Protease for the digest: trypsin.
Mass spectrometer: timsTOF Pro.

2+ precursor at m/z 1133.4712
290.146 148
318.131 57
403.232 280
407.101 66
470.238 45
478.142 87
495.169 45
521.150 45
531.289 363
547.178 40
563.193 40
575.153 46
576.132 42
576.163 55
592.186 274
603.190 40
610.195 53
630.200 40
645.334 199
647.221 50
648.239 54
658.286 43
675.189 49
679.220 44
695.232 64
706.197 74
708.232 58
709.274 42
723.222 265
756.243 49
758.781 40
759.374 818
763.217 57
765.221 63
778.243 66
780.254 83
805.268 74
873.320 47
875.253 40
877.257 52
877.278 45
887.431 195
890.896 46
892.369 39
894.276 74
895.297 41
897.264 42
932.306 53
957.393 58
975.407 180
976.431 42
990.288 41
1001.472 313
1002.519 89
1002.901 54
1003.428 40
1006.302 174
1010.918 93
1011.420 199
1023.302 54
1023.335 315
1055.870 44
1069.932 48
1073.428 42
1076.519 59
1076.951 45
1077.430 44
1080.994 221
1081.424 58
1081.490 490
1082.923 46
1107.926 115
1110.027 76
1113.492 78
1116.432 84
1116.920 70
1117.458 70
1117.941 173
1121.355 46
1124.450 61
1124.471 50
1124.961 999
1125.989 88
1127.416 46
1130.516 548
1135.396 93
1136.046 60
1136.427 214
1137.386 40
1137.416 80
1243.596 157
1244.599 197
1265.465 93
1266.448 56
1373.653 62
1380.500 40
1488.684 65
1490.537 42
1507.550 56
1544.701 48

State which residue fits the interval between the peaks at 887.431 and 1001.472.
That is a gap of 114.041, so it matches asparagine (N) (residue mass 114.043).

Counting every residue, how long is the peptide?
19 residues long.

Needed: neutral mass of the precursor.
Subtract 1.00728 from the m/z and multiply the result by 2: 2264.928 Da.

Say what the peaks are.
290.146	y2
403.232	y3
470.238	internal-NNQI
478.142	internal-MAC[Carbamidomethyl]D
531.289	y4
575.153	b5-NH3
592.186	b5
645.334	y5
695.232	a6
706.197	b6-NH3
723.222	b6
759.374	y6
763.217	b7-NH3
780.254	b7
877.257	b8-NH3
887.431	y7
894.276	b8
975.407	y16 2+
1001.472	y8
1006.302	b9-NH3
1010.918	y17 2+
1011.420	y17 2+ isotope
1023.335	b9
1113.492	y9-NH3
1124.471	precursor-H2O 2+
1124.961	precursor-NH3 2+
1130.516	y9
1136.427	b10
1243.596	y10
1244.599	y10 isotope
1265.465	b11
1490.537	b13-NH3
1507.550	b13

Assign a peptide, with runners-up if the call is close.
NMAC[Carbamidomethyl]DMGNEIENQNNQIDR (confidence 99%)

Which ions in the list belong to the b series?
b5, b6, b7, b8, b9, b10, b11 and b13.